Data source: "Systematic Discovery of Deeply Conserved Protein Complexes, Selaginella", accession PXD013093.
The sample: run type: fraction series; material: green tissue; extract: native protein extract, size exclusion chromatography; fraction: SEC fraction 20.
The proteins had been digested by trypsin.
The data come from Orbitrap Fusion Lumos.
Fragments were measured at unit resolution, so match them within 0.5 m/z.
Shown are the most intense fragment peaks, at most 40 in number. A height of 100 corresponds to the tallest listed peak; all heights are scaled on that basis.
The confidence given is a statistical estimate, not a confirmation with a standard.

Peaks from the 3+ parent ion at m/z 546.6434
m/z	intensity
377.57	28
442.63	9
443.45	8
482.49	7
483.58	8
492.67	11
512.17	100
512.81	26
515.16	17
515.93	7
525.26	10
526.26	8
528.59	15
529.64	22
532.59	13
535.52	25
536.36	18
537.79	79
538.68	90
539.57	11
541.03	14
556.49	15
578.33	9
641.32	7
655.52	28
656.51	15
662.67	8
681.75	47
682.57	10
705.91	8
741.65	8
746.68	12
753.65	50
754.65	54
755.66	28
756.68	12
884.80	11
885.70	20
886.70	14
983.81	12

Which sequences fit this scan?
RGDNLVVMPNKAPVK 99%

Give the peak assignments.
754.65	b7
753.65	y7
755.66	b7 isotope
655.52	b6 or y12 2+
377.57	y7 2+
885.70	b8
556.49	b5
541.03	parent-H2O 3+
886.70	b8 isotope
983.81	y9
746.68	b14 2+
492.67	y9 2+
884.80	y8
741.65	y14 2+

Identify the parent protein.
Tr-type G domain-containing protein (SELMODRAFT_123370, D8SRU0), residues 278 to 292 (other genes whose proteins hold it: 1).